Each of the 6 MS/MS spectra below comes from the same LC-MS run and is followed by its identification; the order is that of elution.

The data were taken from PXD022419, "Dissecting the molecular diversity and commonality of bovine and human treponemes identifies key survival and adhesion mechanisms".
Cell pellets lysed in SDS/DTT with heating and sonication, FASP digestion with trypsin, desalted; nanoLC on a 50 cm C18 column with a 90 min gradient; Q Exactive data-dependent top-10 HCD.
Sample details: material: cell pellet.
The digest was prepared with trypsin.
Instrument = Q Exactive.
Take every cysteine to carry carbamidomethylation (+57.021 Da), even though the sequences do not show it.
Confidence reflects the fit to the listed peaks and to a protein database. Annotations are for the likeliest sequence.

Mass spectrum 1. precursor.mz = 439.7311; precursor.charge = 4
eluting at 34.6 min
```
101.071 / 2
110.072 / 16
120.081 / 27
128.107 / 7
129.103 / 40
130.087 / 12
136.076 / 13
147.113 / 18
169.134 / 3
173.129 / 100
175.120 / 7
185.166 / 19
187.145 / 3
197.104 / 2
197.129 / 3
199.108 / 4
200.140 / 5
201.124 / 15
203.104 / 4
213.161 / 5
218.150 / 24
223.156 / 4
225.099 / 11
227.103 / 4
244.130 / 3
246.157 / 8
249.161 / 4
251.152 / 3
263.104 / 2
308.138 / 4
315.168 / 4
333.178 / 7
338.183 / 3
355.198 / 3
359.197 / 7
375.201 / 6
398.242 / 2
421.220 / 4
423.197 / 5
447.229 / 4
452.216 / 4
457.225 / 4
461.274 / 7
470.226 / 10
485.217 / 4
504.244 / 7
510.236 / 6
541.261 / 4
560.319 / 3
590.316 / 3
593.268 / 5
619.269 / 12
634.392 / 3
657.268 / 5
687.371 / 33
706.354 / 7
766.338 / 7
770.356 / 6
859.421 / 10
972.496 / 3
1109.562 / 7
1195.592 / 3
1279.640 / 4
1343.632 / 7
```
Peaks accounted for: {"H immonium": 110.072, "y1-H2O": 129.103, "y1-NH3": 130.087, "y1": 147.113, "a2": 173.129, "int. LV-CO": 185.166, "int. SH-CO": 197.104, "int. PE-CO": 199.108, "y2-H2O": 200.140, "b2": 201.124, "int. LV": 213.161, "y2": 218.150, "int. HL-CO": 223.156, "int. SH": 225.099, "int. PE": 227.103, "int. KD": 244.130, "int. HL": 251.152, "y3-H2O": 315.168, "y3": 333.178, "int. SHL": 338.183, "int. PEK": 355.198, "int. VLM[+15.9949]S": 447.229, "y4": 461.274, "int. DPEK": 470.226, "int. LM[+15.9949]SH": 485.217, "int. PEKDA": 541.261, "b5": 560.319, "y5": 590.316, "y6": 687.371, "y8": 859.421, "y9": 972.496, "y10": 1109.562, "y12-CH4SO": 1279.640, "y12": 1343.632}
Suggested sequence: SLVLM[+15.9949]SHLGDPEKDAK
Estimated confidence: almost certain, 99%
Precursor error: +4.6 ppm
Bonds covered: 12 of 15
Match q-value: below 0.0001

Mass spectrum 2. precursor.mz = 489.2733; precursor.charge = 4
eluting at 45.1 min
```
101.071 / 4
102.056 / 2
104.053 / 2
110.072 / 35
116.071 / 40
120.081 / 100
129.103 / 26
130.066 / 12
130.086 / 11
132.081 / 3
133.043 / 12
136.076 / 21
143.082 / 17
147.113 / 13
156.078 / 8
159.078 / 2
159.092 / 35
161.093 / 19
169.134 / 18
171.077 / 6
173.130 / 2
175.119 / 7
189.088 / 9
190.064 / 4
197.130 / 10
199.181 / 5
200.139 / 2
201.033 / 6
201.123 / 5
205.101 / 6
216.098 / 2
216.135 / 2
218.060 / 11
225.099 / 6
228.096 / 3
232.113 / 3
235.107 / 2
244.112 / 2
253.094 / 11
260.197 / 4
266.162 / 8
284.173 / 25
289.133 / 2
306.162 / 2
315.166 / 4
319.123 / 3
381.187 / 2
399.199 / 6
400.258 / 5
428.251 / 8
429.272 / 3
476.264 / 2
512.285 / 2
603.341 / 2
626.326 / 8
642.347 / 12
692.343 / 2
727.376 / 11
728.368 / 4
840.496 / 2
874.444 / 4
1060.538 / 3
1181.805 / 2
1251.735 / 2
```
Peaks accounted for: {"E immonium": 102.056, "H immonium": 110.072, "F immonium": 120.081, "y1-H2O": 129.103, "y1-NH3": 130.086, "y1": 147.113, "y2": 260.197, "b3": 315.166, "a4": 400.258, "b4": 428.251, "y8-H2O²⁺": 476.264, "b6": 642.347, "y7": 840.496}
Suggested sequence: KGEIVDFPVEIDHSKLK
Estimated confidence: highly likely, 90%
Precursor error: +3.6 ppm
Bonds covered: 6 of 16
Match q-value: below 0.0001
Likely also present: STGCWFTNLDHK, 3+, precursor 489.23. Ions: b2 189.088, y2 284.173, y3 399.199, y4 512.285, y5 626.326, y6 727.376, y7 874.444

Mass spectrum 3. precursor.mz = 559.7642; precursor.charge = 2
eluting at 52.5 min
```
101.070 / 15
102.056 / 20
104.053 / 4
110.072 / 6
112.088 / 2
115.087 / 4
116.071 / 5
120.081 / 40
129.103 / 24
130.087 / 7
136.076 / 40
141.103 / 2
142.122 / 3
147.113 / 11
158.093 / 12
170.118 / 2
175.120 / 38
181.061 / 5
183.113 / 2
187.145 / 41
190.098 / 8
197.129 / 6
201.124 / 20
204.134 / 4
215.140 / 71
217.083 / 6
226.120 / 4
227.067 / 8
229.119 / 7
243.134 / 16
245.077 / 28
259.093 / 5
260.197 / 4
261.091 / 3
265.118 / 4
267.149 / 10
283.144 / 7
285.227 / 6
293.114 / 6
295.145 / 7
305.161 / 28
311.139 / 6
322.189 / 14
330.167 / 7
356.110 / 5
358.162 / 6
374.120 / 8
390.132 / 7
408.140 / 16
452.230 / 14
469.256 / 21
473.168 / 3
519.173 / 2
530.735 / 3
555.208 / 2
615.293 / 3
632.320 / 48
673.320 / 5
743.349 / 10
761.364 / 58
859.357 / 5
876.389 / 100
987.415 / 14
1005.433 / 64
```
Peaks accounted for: {"E immonium": 102.056, "R-NH3 immonium": 112.088, "F immonium": 120.081, "Y immonium": 136.076, "y1-NH3": 158.093, "y1": 175.120, "a2": 215.140, "int. ED-CO": 217.083, "int. ED-H2O": 227.067, "b2": 243.134, "int. ED": 245.077, "int. EY-CO": 265.118, "int. FF-CO": 267.149, "int. YF-CO": 283.144, "int. EY": 293.114, "int. FF": 295.145, "y2-NH3": 305.161, "int. YF": 311.139, "y2": 322.189, "a3": 330.167, "int. EDE-H2O": 356.110, "b3": 358.162, "int. EDE": 374.120, "int. DEY-H2O": 390.132, "int. DEY": 408.140, "y3-NH3": 452.230, "y3": 469.256, "int. DEYF": 555.208, "y4-NH3": 615.293, "y4": 632.320, "y5-H2O": 743.349, "y5": 761.364, "y6-NH3": 859.357, "y6": 876.389, "y7-H2O": 987.415, "y7": 1005.433}
Suggested sequence: IEDEYFFR
Estimated confidence: almost certain, 99%
Precursor error: +5.2 ppm
Bonds covered: 7 of 7
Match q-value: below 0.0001

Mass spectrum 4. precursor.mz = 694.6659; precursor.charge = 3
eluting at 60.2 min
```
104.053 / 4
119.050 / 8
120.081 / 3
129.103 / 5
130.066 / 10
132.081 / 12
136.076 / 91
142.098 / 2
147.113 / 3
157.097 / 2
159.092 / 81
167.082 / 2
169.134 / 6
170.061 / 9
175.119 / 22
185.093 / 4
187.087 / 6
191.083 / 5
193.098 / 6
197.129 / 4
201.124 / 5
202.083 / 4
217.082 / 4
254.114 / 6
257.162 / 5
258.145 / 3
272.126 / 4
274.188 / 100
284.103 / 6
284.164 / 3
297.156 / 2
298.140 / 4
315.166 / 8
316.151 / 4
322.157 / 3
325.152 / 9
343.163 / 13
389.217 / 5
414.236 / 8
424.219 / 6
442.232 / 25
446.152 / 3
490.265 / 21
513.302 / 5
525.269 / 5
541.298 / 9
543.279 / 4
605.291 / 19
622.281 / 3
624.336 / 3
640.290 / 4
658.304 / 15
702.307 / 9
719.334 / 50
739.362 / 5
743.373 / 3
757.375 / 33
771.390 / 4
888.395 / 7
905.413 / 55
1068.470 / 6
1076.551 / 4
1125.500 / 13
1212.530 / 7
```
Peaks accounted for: {"Y immonium": 136.076, "int. PS-CO": 157.097, "W immonium": 159.092, "int. PS-H2O": 167.082, "a2": 169.134, "y1": 175.119, "int. PS": 185.093, "b2": 197.129, "int. VT": 201.124, "int. TD": 217.082, "int. PSS-H2O": 254.114, "y2-NH3": 257.162, "int. SAV": 258.145, "int. PSS": 272.126, "y2": 274.188, "b3": 284.164, "int. VTD-H2O": 298.140, "int. VTD": 316.151, "int. PSSA": 343.163, "y3": 389.217, "a5": 414.236, "b5-H2O": 424.219, "b5": 442.232, "int. NDTD": 446.152, "y4": 490.265, "a6": 513.302, "b6": 541.298, "int. PSSAVT": 543.279, "y5": 605.291, "b7-H2O": 624.336, "y6-NH3": 702.307, "y6": 719.334, "b8-H2O": 739.362, "b8": 757.375, "y7-NH3": 888.395, "y7": 905.413, "y8": 1068.470, "y9": 1125.500, "y10": 1212.530}
Suggested sequence: VPSSAVTDISGYWNDTDVR
Estimated confidence: almost certain, 99%
Precursor error: +2.7 ppm
Bonds covered: 15 of 18
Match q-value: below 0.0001

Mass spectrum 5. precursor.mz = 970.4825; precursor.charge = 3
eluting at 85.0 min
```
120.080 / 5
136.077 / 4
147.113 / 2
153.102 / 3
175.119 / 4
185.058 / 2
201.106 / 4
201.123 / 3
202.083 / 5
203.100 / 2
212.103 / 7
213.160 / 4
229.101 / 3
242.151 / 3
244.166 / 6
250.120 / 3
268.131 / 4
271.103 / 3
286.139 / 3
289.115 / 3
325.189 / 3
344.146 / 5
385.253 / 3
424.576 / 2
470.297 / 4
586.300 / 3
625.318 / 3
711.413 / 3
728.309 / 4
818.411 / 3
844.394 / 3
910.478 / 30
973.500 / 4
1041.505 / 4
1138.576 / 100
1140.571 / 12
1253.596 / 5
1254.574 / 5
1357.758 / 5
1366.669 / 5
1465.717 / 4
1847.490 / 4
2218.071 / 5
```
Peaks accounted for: {"F immonium": 120.080, "Y immonium": 136.077, "y1": 175.119, "b2-NH3": 185.058, "int. PM-CO": 201.106, "int. SL": 201.123, "b2": 202.083, "int. PN": 212.103, "int. LV": 213.160, "int. PM": 229.101, "int. PST-H2O": 268.131, "b3-H2O": 271.103, "int. PST": 286.139, "b3": 289.115, "int. PNL": 325.189, "int. LDD": 344.146, "y4": 586.300, "b7-NH3": 728.309, "b8": 844.394, "y7": 910.478, "y8": 1041.505, "y9": 1138.576, "y10": 1253.596, "y11": 1366.669}
Suggested sequence: SNSLDDLVSDPSTLVLDPMPNLYFTR
Estimated confidence: highly likely, 90%
Precursor error: +3.2 ppm
Bonds covered: 10 of 25
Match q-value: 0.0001

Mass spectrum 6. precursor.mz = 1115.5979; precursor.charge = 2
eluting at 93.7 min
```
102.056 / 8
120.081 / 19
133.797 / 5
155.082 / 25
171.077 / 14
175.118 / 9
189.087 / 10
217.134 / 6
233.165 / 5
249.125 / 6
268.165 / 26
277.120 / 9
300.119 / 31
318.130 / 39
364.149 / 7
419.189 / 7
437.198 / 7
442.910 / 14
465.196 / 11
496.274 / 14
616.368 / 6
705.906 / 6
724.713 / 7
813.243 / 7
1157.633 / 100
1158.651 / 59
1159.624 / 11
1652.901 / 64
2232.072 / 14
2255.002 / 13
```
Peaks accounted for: {"E immonium": 102.056, "F immonium": 120.081, "int. PG": 155.082, "b2-H2O": 171.077, "y1": 175.118, "b2": 189.087, "int. EF-CO": 249.125, "int. IPG": 268.165, "int. EF": 277.120, "b3-H2O": 300.119, "b3": 318.130, "int. SEF": 364.149, "b4": 465.196, "int. PGLID": 496.274, "y9": 1157.633, "y14": 1652.901}
Suggested sequence: TSEFIPGLIDPFSLVYLYR
Estimated confidence: highly likely, 90%
Precursor error: +4.1 ppm
Bonds covered: 6 of 18
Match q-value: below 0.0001